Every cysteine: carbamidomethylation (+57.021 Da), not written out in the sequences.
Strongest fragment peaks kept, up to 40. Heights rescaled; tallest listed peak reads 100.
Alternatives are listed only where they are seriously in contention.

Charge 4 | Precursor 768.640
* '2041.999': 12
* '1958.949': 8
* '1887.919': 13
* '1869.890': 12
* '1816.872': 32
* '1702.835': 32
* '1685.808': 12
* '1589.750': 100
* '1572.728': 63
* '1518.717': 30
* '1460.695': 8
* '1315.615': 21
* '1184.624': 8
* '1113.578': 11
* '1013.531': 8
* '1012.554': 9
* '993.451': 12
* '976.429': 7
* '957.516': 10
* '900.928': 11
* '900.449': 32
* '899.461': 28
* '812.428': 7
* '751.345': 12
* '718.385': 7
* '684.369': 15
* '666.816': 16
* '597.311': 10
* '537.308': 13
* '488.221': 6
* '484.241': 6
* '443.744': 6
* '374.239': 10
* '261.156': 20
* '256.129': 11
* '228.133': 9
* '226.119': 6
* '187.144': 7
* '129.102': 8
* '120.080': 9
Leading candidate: QLEHNAYHPIEWAINAATLSQFYINK, 0.99
Elemental formula: C142H207N37O40 | Explained intensity: 81% | Precursor neutral mass: 3070.531 Da
Assignments: b13 at 1589.750, b13-NH3 at 1572.728, b14 at 1702.835, b15 at 1816.872, b12 at 1518.717, y7 at 899.461, b11-NH3 at 1315.615, y2 at 261.156, b11 2+ at 666.816, y5 at 684.369, y4 at 537.308, b16 at 1887.919, b14-NH3 at 1685.808, b12-NH3 2+ at 751.345, b18-H2O at 2041.999, b8 at 993.451, b16-H2O at 1869.890, y9 at 1113.578, y3 at 374.239, int IN at 228.133, imm(F) at 120.080, y8 at 1012.554, b17 at 1958.949, y1-H2O at 129.102, y10 at 1184.624, y6 at 812.428, b8-NH3 at 976.429, b8-H2O 2+ at 488.221

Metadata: The enzyme used for digestion was trypsin. Instrument for these spectra: Orbitrap Fusion Lumos.